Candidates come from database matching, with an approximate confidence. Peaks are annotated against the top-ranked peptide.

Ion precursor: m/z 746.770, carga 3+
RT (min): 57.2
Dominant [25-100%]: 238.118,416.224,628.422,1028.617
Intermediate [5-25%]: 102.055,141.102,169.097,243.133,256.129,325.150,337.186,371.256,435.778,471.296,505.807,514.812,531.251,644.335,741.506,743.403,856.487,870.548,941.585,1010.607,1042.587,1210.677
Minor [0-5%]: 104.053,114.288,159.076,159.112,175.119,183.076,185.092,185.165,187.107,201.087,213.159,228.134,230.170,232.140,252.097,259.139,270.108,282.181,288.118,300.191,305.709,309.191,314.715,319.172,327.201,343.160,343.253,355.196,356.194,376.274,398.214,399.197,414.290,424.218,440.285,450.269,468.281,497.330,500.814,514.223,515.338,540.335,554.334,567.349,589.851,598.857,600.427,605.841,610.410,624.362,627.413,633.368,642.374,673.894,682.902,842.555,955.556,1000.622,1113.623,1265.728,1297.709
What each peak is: 175.119 (y1), 232.140 (y2), 319.172 (y3), 416.224 (y4), 531.251 (y5), 644.335 (y6), 743.403 (y7), 856.487 (y8), 955.556 (y9), 1042.587 (y10), 1113.623 (y11), 1210.677 (y12), 605.841 (y12^2), 1297.709 (y13), 343.253 (b1), 414.290 (b2), 515.338 (b3), 628.422 (b4), 741.506 (b5), 870.548 (b6), 941.585 (b7), 1028.617 (b8), 398.214 (y4-H2O), 399.197 (y4-NH3), 514.223 (y5-NH3), 497.330 (b3-H2O), 610.410 (b4-H2O), 1010.607 (b8-H2O), 1265.728 (b11-H2O), 600.427 (a4), 842.555 (a6), 1000.622 (a8), 141.102 (internal-PA-CO), 159.076 (internal-AS), 159.112 (internal-SV-CO), 169.097 (internal-PA), 183.076 (internal-EA-H2O), 185.092 (internal-SP), 185.165 (internal-VL-CO), 187.107 (internal-SV), 201.087 (internal-EA), 213.159 (internal-VL), 238.118 (internal-ASP-H2O), 243.133 (internal-LE), 256.129 (internal-ASP), 270.108 (internal-EAS-H2O), 282.181 (internal-SVL-H2O), 288.118 (internal-EAS), 300.191 (internal-SVL), 343.160 (internal-SPAS), 355.196 (internal-PASV), 468.281 (internal-PASVL), 567.349 (internal-PASVLV), 102.055 (imm E), 230.170 (whole tag)
ID: [+229.1629]-LATLLEASPASVLVLDPSGR
Chance of being right: 99%
Other possibilities: none found
Mods: a TMT 6/10/11-plex tag on the N-terminus; Chemical formula: C97[13C]4H173N24[15N]O31; Calculated monoisotopic mass: 2237.2834 Da; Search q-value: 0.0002; Source protein: precorrin-2 dehydrogenase (E8L03_04210, A0ABX6NC53); Residues: 28-47; Precursor neutral mass: 2237.288 Da; Residues whose order the peaks leave open: none

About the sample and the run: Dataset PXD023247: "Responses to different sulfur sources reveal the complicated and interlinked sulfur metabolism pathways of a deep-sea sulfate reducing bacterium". The material is from Oceanidesulfovibrio marinus. Conditions of this sample: run type: fraction series; strain: CS1; material: cells. Proteolysis was carried out with trypsin. Instrument used: Q Exactive Plus. Fragmentation used: HCD.